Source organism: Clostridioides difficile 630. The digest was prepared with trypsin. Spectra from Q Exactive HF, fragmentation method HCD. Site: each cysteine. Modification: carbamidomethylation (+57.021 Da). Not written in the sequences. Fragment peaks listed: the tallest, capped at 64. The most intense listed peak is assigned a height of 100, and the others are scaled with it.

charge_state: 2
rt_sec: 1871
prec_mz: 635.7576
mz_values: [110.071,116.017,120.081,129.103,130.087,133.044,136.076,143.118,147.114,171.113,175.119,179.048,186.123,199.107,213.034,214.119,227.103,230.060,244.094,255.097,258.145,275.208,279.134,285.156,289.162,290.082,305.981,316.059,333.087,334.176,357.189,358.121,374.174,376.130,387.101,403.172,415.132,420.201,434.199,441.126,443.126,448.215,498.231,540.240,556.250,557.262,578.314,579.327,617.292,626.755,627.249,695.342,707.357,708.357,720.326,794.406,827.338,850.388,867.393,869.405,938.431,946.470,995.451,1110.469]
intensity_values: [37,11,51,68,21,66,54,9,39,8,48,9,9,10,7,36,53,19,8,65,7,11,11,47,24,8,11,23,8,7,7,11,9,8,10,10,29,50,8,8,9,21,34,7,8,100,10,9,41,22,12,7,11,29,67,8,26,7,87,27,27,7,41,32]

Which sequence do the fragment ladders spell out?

With m/z 635.7576 and charge 2+, the precursor has a neutral mass of 1269.501 Da.

For the y series, read from the C-terminus and start from water plus a proton (19.018):
y1 175.119: +156.101 = R
y2 289.162: +114.043 = N
y3 420.201: +131.039 = M
y4 557.262: +137.061 = H
y5 720.326: +163.064 = Y
y6 867.393: +147.067 = F
y7 938.431: +71.038 = A
y8 995.451: +57.020 = G
y9 1110.469: +115.018 = D
Last y ion to MH+: 160.04 = C(+57.02)

We match the spectrum to CDGAFYHMNR, calculated mass 1269.502 Da.

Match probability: 99%
Explained peaks: 557.262 (y_4+) | 867.393 (y_6+) | 720.326 (y_5+) | 133.044 (a_1+) | 136.076 (imm. Y) | 120.081 (imm. F) | 420.201 (y_3+) | 175.119 (y_1+) | 995.451 (y_8+) | 110.071 (imm. H) | 498.231 (y_8++) | 1110.469 (y_9+) | 938.431 (y_7+) | 289.162 (y_2+) | 626.755 (precursor-H2O++) | 627.249 (precursor-NH3++) | 403.172 (y_3-NH3+) | 434.199 (y_6++) | 333.087 (b_3+) | 244.094 (int. DGA) | 540.240 (y_4-NH3+)